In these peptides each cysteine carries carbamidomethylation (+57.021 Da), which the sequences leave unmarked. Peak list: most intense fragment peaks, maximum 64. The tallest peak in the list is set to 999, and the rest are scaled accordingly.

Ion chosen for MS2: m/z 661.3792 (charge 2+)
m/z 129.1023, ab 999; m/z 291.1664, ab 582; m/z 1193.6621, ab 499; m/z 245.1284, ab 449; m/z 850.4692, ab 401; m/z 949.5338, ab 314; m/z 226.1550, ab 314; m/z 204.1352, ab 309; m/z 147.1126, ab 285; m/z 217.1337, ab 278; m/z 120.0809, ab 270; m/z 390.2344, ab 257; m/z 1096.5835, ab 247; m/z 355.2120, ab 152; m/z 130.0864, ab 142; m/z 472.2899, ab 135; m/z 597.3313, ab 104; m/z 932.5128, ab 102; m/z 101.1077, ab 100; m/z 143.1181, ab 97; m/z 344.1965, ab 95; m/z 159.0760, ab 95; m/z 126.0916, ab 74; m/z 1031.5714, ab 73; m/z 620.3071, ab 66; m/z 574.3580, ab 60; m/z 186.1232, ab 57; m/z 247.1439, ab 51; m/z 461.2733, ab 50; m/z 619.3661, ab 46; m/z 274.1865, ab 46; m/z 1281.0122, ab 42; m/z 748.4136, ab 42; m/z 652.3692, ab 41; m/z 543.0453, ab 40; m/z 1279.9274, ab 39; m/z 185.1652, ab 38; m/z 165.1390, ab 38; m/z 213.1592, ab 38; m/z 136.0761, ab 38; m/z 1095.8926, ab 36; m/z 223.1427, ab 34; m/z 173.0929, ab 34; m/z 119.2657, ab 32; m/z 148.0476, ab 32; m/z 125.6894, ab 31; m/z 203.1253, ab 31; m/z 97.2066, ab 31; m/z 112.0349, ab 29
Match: KPFVFELAVSGK
Confidence: confident, 99%
Molecular formula: C64H100N14O16
Calculated monoisotopic mass: 1320.7442 Da
Precursor error: -0.2 ppm
Explained intensity: 87%
Cleavages seen: 11 of 11
Protein match: 50S ribosomal protein L3 (rpl3p, A0A060HGI5)
Organism: Nitrososphaera viennensis
Order not fixed by the main ion series: none
Assigned peaks:
y1-H2O 129.1023
y3 291.1664
y11 1193.6621
PF internal 245.1284
y8 850.4692
y9 949.5338
b2 226.1550
y2 204.1352
y1 147.1126
PF-CO internal 217.1337
F immonium 120.0809
y4 390.2344
y10 1096.5835
b3-H2O 355.2120
y1-NH3 130.0864
b4 472.2899
y11²⁺ 597.3313
b8 932.5128
a1 101.1077
PFV internal 344.1965
PFVFE internal 620.3071
y6 574.3580
y2-H2O 186.1232
FV internal 247.1439
y5 461.2733
b5 619.3661
b6 748.4136
parent-H2O²⁺ 652.3692

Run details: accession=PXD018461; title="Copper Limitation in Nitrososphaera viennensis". The sample is from Nitrososphaera viennensis EN76. Recorded for this sample: strain: EN76; material: cells; treatment: copper limitation (TETA chelator); time: 13 days; extract: TRIzol protein extract. Digestion protease: trypsin. Instrument | Q Exactive Plus. Charge deconvolution was applied to those fragments whose charge was readable.